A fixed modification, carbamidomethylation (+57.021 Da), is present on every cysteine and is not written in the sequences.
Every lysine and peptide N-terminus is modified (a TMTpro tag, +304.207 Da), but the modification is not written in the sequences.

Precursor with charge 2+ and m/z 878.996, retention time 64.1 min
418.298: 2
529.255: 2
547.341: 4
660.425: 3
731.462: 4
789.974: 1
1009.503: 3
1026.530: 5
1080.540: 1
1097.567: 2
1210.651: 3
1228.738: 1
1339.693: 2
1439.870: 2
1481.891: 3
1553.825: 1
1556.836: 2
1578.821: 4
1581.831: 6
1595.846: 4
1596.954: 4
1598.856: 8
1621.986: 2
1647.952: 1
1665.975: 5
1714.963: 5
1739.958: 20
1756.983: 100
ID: LEIAPPFRPRPC
Confidence: secure, 99%
Alternatives: none
Chemical formula: C74[13C]7H130N20[15N]2O19S
Monoisotopic mass: 1755.9779 Da
Cleavages seen: 7 of 11
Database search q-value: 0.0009
Neutral mass: 1755.977 Da
Termini: one end was not made by the enzyme
Peaks accounted for: 529.255 -> y4, 1026.530 -> y8, 1097.567 -> y9 +A, 1210.651 -> y10 +I, 1339.693 -> y11 +E, 418.298 -> b1 +L, 547.341 -> b2 +E, 660.425 -> b3 +I, 731.462 -> b4 +A, 1228.738 -> b8, 1481.891 -> b10 +PR, 789.974 -> b11^2 +P, 1009.503 -> y8-17, 1080.540 -> y9-17, 1756.983 -> prec

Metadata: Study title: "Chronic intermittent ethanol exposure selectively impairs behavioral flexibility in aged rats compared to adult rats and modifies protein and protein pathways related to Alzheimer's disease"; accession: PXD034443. Organism of origin: Rattus norvegicus. Sample details: material: hippocampus; time: aged (70 weeks old at start); tmt mix: ethanol gavage and water gavage rats; fraction: 14. The sample was digested using trypsin. Spectrometer: Q Exactive HF.